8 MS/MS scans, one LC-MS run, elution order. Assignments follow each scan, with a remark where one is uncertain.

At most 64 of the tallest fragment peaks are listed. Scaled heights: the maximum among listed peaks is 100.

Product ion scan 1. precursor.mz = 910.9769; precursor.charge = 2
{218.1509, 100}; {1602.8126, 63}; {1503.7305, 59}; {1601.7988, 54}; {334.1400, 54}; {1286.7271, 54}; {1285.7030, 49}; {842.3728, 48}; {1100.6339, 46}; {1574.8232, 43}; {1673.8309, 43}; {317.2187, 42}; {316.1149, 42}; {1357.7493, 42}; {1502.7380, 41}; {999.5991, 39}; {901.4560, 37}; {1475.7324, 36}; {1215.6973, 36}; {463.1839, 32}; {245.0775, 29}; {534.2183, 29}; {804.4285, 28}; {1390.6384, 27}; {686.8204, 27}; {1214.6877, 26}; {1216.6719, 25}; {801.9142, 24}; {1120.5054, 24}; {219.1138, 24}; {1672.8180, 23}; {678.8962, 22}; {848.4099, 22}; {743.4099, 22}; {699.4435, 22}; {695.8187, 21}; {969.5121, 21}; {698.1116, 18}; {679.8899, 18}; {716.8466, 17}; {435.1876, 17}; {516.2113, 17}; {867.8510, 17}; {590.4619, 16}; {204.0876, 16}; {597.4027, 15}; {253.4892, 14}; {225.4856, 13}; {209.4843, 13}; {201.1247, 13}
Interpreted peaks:
218.1509,y2
1602.8126,b16 13C
1503.7305,b15 13C
1601.7988,b16
334.1400,b3
1100.6339,y11
1673.8309,b17 13C
317.2187,y3
316.1149,DEA internal
1502.7380,b15
999.5991,y10
901.4560,precursor-17(2+)
1215.6973,y12 13C
463.1839,b4
245.0775,DE internal
534.2183,b5
686.8204,b14-17(2+)
1214.6877,y12
1120.5054,b11
219.1138,b2
1672.8180,b17
678.8962,y14(2+)
743.4099,y15(2+)
699.4435,y7
435.1876,a4
516.2113,b5-18
201.1247,y2-17
Best candidate: AFDEAANTSGRPTAIVAK selected as M+2
Estimated confidence: secure, 99%
Modified residues: none; Taxon: Galleria mellonella

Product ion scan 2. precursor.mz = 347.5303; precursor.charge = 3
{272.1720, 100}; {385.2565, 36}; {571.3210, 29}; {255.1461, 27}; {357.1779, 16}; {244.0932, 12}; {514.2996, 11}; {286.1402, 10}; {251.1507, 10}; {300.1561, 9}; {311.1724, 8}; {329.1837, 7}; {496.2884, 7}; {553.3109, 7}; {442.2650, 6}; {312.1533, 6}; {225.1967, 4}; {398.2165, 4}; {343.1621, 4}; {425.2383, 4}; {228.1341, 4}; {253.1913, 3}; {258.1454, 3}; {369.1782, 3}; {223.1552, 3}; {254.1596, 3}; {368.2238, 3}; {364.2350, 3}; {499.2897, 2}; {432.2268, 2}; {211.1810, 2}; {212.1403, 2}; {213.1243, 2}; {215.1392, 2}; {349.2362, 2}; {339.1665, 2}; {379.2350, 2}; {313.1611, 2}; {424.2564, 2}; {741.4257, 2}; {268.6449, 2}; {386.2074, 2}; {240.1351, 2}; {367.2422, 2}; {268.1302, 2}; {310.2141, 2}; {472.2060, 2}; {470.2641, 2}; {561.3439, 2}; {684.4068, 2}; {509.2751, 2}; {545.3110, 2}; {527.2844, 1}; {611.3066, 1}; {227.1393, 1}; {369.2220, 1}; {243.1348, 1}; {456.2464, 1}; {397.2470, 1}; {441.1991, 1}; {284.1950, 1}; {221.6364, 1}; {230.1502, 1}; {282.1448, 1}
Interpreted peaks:
272.1720,y2
385.2565,y3
571.3210,y5
255.1461,y2-17
357.1779,b4
244.0932,AN(deam)G internal
514.2996,y4
286.1402,N(deam)GL internal
300.1561,b3
329.1837,a4
496.2884,y4-18
553.3109,y5-18
442.2650,a5
343.1621,N(deam)GLG internal
228.1341,GLG internal
254.1596,y2-18
499.2897,a6
215.1392,EI-28 internal
339.1665,b4-18
741.4257,y7
470.2641,b5
684.4068,y6
509.2751,b6-18
527.2844,b6
243.1348,EI internal
282.1448,b3-18
Best candidate: LAN(deam)GLGEIPR
Estimated confidence: probable, 95%
Modified residues: deamidation on N3; Taxon: Galleria mellonella

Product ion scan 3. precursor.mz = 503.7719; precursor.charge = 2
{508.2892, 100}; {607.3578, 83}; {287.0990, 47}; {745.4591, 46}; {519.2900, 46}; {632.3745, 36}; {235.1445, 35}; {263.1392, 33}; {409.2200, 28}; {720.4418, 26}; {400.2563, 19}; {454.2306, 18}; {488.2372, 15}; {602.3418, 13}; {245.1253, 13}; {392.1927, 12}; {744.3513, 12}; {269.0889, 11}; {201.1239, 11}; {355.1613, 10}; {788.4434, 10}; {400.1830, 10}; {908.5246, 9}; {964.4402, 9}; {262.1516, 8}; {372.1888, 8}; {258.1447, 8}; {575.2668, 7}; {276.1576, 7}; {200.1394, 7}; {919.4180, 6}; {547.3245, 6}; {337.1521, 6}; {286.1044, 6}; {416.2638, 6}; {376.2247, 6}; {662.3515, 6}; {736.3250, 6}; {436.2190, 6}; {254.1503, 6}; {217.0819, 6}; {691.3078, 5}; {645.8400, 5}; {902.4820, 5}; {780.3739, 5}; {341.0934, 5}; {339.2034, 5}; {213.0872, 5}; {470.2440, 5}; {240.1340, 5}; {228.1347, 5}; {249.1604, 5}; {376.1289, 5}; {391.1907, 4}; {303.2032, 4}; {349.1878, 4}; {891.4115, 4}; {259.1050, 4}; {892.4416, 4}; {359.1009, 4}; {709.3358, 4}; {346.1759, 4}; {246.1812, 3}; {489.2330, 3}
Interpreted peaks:
508.2892,y4
607.3578,y5
287.0990,b3
409.2200,y3
720.4418,y6
245.1253,y2-17
392.1927,y3-17
269.0889,b3-18
400.1830,b4
262.1516,y2
372.1888,a4
259.1050,a3
Best candidate: N(deam)GNLVVFSR
Estimated confidence: probable, 85%
Close rivals: NGN(deam)LVVFSR, outside chance, 10%
Modified residues: deamidation on N1

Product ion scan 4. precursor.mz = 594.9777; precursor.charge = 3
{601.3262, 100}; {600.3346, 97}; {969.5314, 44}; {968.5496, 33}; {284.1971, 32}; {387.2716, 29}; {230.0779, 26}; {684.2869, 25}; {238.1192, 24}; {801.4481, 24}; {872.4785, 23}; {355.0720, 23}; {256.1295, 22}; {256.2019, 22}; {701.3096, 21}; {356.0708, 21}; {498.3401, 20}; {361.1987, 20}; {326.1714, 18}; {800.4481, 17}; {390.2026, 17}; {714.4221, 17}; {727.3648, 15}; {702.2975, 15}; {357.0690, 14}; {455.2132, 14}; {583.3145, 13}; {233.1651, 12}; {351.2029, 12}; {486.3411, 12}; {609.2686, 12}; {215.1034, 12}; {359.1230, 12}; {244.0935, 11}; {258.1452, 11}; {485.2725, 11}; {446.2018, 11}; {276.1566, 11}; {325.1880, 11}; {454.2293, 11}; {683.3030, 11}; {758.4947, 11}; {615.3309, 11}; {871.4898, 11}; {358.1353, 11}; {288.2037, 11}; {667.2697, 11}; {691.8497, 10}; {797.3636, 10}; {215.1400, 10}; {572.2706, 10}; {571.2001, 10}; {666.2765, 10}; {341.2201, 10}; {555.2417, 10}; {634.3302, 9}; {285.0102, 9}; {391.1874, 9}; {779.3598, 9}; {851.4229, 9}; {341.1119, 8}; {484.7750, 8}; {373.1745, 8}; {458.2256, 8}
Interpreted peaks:
601.3262,y5
969.5314,y9
684.2869,b6-17
238.1192,PAS-18 internal
801.4481,y7
872.4785,y8
256.1295,PAS internal
701.3096,b6
326.1714,b3-18
714.4221,y6
455.2132,PIN(deam)E internal
583.3145,y5-18
258.1452,y2-18
485.2725,y9(2+)
276.1566,y2
454.2293,NEIP internal
683.3030,b6-18
358.1353,ENN internal
797.3636,b7-17
215.1400,b2
572.2706,b5
555.2417,b5-17
391.1874,y3
373.1745,y3-18
458.2256,b4
Best candidate: LTENNEIPASIPIN(deam)EK
Estimated confidence: favoured, 80%
Close rivals: LTENNEIPASIPINEK selected as M+1, outside chance, 5%; another sequence or form, outside chance, 15%

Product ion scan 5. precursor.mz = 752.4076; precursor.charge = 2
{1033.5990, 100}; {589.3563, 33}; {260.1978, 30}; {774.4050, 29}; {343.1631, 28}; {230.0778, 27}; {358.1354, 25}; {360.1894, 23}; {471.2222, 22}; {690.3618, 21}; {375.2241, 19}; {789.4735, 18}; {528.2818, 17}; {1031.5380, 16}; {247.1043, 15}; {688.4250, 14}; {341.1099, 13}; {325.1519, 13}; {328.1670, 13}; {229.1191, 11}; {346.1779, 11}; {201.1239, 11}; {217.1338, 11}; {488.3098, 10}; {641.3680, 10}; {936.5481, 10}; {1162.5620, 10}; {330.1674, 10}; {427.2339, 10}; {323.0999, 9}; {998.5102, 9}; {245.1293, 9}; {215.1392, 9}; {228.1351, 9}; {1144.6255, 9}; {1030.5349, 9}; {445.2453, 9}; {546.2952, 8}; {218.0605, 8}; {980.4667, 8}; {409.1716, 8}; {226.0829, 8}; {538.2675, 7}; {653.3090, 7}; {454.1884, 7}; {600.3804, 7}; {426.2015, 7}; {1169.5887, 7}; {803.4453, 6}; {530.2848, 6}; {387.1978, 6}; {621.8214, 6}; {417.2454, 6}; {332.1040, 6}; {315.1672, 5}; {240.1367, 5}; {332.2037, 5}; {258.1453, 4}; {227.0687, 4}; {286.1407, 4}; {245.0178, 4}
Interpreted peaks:
1033.5990,y9
589.3563,y5
260.1978,y2
343.1631,b3
230.0778,N(deam)N internal
358.1354,N(deam)NQ internal
471.2222,b4
375.2241,y3
789.4735,y7
688.4250,y6
325.1519,b3-18
328.1670,PFT-18 internal
229.1191,b2
346.1779,PFT internal
201.1239,a2
217.1338,PF-28 internal
488.3098,y4
936.5481,y8
330.1674,TID internal
245.1293,PF internal
215.1392,TI internal
1144.6255,y10-17
445.2453,PFTV internal
546.2952,PFTVT internal
315.1672,a3
Best candidate: LN(deam)NQPFTVTIDIK
Estimated confidence: favoured, 75%
Close rivals: LNN(deam)QPFTVTIDIK, outside chance, 20%
Taxon: Galleria mellonella

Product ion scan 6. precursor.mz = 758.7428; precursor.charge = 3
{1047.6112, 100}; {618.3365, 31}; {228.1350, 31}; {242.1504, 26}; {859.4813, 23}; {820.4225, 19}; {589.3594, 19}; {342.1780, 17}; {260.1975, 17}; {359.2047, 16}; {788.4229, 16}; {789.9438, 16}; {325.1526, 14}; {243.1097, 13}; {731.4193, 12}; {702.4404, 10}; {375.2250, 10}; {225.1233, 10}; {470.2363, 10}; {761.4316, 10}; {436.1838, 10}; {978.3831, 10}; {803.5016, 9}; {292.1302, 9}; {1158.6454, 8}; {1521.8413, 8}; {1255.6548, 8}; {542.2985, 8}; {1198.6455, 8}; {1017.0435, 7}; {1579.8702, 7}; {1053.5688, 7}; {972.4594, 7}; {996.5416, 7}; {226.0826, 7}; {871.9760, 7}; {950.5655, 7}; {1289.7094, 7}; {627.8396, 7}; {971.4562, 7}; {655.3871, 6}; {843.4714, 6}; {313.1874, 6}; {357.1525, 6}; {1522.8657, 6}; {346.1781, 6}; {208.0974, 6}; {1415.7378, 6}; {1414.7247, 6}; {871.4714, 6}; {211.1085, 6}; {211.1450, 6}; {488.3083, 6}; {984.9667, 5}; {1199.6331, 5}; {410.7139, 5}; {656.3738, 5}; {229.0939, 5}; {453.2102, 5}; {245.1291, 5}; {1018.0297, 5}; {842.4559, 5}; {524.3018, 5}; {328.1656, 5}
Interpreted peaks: none made
Best candidate: no confident match

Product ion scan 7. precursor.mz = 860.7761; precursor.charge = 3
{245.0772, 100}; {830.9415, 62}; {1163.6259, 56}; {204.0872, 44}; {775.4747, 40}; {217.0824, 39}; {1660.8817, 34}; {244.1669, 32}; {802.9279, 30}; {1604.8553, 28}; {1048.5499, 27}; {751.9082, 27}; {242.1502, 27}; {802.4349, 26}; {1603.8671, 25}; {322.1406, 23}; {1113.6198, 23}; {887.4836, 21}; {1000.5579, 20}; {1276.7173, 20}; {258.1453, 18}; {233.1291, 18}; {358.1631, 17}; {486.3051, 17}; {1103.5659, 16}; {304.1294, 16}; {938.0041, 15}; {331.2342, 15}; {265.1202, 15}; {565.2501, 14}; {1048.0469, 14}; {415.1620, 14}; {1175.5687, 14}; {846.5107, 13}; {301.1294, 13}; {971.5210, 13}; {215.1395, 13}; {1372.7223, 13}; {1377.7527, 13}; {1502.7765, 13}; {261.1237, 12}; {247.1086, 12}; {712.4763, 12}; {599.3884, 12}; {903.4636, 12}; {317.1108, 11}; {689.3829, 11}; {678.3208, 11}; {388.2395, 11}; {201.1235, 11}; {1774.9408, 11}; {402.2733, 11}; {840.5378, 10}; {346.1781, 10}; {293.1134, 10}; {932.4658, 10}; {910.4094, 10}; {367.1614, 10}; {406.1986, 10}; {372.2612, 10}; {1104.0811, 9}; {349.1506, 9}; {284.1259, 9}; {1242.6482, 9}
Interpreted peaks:
245.0772,b2
830.9415,y14(2+)
1163.6259,y9
217.0824,a2
1660.8817,y14
244.1669,y2
1048.5499,y18(2+) 13C
242.1502,IQ internal
802.4349,y13(2+)
1603.8671,y13
322.1406,GYT internal
887.4836,y15(2+)
1000.5579,y8
1276.7173,y10
358.1631,b3
486.3051,y4
1103.5659,y19-17(2+)
304.1294,GYT-18 internal
938.0041,y16(2+)
265.1202,YT internal
1048.0469,y18(2+)
215.1395,TI internal
1377.7527,y11
247.1086,YT-18 internal
712.4763,y6
599.3884,y5
689.3829,y11(2+)
840.5378,y7
372.2612,y3
349.1506,QGY internal
284.1259,GPE internal
Best candidate: N(deam)EIQGYTIGPETIYC(cam)QLINKPK
Estimated confidence: probable, 95%
Modified residues: deamidation on N1 and carbamidomethylation on C15; Taxon: Galleria mellonella

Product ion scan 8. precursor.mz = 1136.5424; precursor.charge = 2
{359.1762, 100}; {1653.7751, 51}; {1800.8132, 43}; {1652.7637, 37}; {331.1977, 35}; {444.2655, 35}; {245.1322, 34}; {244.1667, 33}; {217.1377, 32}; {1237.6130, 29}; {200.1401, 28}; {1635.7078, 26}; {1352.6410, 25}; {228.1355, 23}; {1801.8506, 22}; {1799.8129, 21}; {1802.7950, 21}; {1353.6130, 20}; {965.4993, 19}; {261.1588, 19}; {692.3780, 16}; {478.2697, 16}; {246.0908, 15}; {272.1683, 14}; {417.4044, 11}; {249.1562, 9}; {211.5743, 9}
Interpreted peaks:
359.1762,b3
1653.7751,y14 13C
1800.8132,y15 13C
1652.7637,y14
331.1977,y3
245.1322,b2
244.1667,y2
217.1377,a2
1237.6130,y10
200.1401,NI-28 internal
1635.7078,y14-17
1352.6410,y11
228.1355,NI internal
1799.8129,y15
261.1588,IF internal
478.2697,y4
246.0908,MN internal
Best candidate: LMNIFGNEDC(cam)LC(cam)LNVFSPK selected as M+1
Estimated confidence: secure, 99%
Modified residues: carbamidomethylation on C10 and carbamidomethylation on C12; Taxon: Galleria mellonella

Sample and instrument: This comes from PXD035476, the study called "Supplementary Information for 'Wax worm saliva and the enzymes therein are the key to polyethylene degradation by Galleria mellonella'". Origin (species): Galleria mellonella. Saliva diluted in Tris-Cl/NaCl/DTT/glycerol buffer; tryptic peptides separated on Easy-nLC 1000 with PepMap C18 (15 cm), 60 min gradient; Q Exactive HF, data-dependent top-15 HCD, positive mode; Sequest/Proteome Discoverer search. The sample: material: saliva; time: larva; medium: beeswax. Proteolytic enzyme: trypsin. The instrument was Q Exactive HF.